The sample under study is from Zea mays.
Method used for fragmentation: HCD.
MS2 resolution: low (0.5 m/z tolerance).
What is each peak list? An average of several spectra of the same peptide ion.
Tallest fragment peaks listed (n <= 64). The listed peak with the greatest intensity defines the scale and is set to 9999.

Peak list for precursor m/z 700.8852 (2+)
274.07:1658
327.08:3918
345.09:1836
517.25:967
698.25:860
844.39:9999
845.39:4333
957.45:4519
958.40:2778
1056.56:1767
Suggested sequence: TATAVLPTELEQK
Match confidence: 90%
PTMs: none
Chemical formula: C61H105N15O22
Calculated mass: 1399.7559 Da
Share of listed intensity explained: 97%
Backbone bonds with an ion: 5 of 12
Residues the ladder does not order: T1-T3, P7-E9, L10-K13
Ion assignments:
274.07:1658 b3
327.08:3918 b4-H2O
345.09:1836 b4
517.25:967 y4
698.25:860 ?
844.39:9999 y7
845.39:4333 y7 13C
957.45:4519 y8
958.40:2778 y8 13C
1056.56:1767 y9